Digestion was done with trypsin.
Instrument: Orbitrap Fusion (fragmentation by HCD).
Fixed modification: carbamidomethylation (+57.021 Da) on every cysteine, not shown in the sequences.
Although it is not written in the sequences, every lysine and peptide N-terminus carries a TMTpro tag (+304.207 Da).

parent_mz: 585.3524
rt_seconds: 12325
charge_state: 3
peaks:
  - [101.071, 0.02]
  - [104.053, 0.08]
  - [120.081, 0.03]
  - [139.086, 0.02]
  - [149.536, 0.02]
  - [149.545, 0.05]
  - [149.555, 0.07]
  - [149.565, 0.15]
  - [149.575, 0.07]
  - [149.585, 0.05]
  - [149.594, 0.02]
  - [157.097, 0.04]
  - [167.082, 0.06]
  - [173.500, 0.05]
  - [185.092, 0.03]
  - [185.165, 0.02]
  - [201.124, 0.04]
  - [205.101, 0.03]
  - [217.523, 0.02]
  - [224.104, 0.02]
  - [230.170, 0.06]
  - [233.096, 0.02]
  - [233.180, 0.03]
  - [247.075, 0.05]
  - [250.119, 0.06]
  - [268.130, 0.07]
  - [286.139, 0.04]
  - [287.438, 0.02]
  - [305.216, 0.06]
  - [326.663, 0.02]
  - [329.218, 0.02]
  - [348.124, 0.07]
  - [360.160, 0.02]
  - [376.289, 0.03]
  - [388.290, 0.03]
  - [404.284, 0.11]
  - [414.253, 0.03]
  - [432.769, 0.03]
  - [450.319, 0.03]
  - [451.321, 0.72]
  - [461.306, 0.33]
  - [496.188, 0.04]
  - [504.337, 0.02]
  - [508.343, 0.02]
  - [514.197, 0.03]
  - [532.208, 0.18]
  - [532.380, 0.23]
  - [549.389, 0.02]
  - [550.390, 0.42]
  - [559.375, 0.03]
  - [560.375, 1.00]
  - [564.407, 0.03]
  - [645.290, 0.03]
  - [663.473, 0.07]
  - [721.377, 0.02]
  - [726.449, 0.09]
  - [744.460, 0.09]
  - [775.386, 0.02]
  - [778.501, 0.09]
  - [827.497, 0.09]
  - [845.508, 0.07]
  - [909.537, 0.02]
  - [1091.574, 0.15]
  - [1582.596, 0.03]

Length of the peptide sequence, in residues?
11 amino acid residues.

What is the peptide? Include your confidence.
VGVPSTMDLVK (prob. 99%)

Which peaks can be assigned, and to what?
y1 451.321
y2 550.390
y3 663.473
y4 778.501
y5 909.537
b1 404.284
b2 461.306
b3 560.375
b5 744.460
b6 845.508
b8 1091.574
b5-H2O 726.449
b6-H2O 827.497
a1 376.289
a3 532.380
internal GV 157.097
internal PS-H2O 167.082
internal PS 185.092
internal TM-CO 205.101
internal TM 233.096
internal MD 247.075
internal PST-H2O 268.130
internal PST 286.139
internal TMD 348.124
internal MDL 360.160
internal PSTMD 532.208
internal PSTMDL 645.290
imm(M) 104.053
intact tag 305.216